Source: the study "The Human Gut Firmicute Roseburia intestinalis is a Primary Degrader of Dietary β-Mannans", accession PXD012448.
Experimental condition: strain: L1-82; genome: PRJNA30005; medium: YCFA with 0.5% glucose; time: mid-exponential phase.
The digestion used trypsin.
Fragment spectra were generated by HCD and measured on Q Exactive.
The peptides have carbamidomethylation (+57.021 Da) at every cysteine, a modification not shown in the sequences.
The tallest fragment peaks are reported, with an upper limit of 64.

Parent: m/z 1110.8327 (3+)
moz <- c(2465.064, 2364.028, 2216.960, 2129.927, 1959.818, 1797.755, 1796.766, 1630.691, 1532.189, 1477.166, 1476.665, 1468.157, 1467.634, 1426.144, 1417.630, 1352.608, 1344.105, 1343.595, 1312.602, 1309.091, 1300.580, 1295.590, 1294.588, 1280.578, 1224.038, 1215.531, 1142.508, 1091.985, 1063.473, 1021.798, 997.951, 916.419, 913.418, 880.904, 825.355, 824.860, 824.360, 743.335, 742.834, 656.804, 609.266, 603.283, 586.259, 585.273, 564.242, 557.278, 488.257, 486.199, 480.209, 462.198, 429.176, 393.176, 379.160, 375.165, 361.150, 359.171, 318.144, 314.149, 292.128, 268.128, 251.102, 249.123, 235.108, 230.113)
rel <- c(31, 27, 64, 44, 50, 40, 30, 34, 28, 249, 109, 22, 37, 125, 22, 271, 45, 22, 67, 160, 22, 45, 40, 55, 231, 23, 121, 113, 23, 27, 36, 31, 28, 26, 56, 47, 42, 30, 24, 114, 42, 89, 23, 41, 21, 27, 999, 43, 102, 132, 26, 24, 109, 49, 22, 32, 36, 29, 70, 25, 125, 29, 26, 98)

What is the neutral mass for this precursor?
3329.476 Da; that is (m/z − 1.00728) times 3.

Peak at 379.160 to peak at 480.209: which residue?
Gap: 101.049 | Match: threonine (T) | Residue mass: 101.048

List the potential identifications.
SYQTFSGLYTGMYAIYGDNREFYN(deam)GQQR
Reliability: high

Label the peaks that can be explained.
* 230.113 = int. QT
* 235.108 = int. FS
* 249.123 = int. TF
* 251.102 = b2
* 292.128 = int. YQ
* 361.150 = b3-18
* 375.165 = y6-17^2
* 379.160 = b3
* 393.176 = int. YQT
* 429.176 = int. N(deam)GQQ
* 462.198 = b4-18
* 480.209 = b4
* 488.257 = y4
* 586.259 = y5-17
* 603.283 = y5
* 609.266 = b5-18
* 656.804 = y10^2
* 742.834 = y12^2
* 743.335 = y12^2 13C
* 824.360 = y13^2
* 824.860 = y13^2 13C
* 825.355 = y13^2 13C2
* 880.904 = y14^2
* 913.418 = y7
* 916.419 = y15^2
* 997.951 = y16^2
* 1063.473 = y17^2
* 1091.985 = y18^2
* 1142.508 = y19^2
* 1215.531 = y20-17^2
* 1224.038 = y20^2
* 1280.578 = y21^2
* 1294.588 = y10-18
* 1295.590 = y10-18 13C
* 1300.580 = y22-17^2
* 1309.091 = y22^2
* 1312.602 = y10
* 1343.595 = y23-18^2
* 1344.105 = y23-17^2
* 1352.608 = y23^2
* 1417.630 = y24-17^2
* 1426.144 = y24^2
* 1467.634 = y12-17
* 1468.157 = y25-17^2
* 1476.665 = y25^2
* 1477.166 = y25^2 13C
* 1532.189 = y26-17^2
* 1630.691 = y13-17